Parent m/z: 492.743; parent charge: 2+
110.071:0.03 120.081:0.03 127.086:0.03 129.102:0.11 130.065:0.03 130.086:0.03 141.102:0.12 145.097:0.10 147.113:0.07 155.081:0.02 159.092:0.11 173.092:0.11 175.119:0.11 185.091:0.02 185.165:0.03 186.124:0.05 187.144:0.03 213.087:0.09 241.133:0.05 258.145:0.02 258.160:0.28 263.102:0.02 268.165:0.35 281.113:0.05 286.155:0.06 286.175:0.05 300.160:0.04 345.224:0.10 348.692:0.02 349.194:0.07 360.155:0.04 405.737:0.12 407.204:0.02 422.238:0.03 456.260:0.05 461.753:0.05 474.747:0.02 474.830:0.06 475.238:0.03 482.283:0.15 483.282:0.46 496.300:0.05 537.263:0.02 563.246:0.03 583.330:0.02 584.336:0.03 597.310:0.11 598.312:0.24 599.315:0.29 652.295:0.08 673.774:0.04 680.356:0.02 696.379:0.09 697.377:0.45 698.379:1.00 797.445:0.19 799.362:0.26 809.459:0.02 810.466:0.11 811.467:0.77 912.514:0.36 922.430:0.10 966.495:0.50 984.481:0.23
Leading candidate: K(cam)FDDFQK
P(correct): 25%
Competing matches: (cam)-KFDDFQK (15%)
Assignments for the leading candidate:
- immonium F, 120.081
- y1-H2O, 129.102
- y1-NH3, 130.086
- y1, 147.113
- y2-NH3, 258.145
- y3, 422.238
- y4, 537.263
- b4, 563.246
- y5, 652.295
- y6, 799.362
- parent, 984.481

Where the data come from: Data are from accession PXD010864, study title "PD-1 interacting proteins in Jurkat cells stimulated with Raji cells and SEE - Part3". Organism of origin: Homo sapiens. Proteins were proteolysed with trypsin. What were the spectra measured on? Orbitrap Fusion Lumos. Multiply charged fragments may be listed at their singly charged m/z, since the data were charge-deconvoluted.